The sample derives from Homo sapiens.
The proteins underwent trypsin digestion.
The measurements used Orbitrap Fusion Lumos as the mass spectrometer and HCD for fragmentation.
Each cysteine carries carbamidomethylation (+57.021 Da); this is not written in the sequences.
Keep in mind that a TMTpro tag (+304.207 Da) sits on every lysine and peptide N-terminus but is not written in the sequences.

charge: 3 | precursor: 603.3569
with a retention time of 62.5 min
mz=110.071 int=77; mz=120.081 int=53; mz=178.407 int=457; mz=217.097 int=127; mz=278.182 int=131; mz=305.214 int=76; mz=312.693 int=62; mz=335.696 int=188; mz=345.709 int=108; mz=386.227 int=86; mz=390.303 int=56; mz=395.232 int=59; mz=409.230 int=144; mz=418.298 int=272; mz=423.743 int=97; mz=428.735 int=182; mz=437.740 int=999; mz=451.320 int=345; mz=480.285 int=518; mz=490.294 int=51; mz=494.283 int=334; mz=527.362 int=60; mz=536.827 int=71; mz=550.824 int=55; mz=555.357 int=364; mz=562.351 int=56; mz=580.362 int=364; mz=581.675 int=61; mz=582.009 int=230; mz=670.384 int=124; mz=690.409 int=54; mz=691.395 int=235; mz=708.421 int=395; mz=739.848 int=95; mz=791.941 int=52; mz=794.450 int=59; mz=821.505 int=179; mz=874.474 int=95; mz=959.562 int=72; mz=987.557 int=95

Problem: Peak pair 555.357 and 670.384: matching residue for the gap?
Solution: Peak-to-peak difference 115.027; matches asparagine (N) with deamidation, residue mass 115.027.

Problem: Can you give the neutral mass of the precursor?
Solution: 1807.049 Da = 3 × (m/z − 1.00728).

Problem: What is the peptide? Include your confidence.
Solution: IHN(+0.98)FGLIQEK, probability 0.99

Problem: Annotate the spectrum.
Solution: imm H = 110.071, imm F = 120.081, b2^2 = 278.182, tag ion = 305.214, b3^2 = 335.696, y3-H2O^2 = 345.709, a1 = 390.303, b4^2 = 409.230, b1 = 418.298, b5-H2O^2 = 428.735, b5^2 = 437.740, y1 = 451.320, b6^2 = 494.283, a2 = 527.362, b7^2 = 550.824, b2 = 555.357, y2-H2O = 562.351, y2 = 580.362, b3 = 670.384, y3-H2O = 690.409, y3-NH3 = 691.395, y3 = 708.421, y4 = 821.505, b5 = 874.474, a6 = 959.562, b6 = 987.557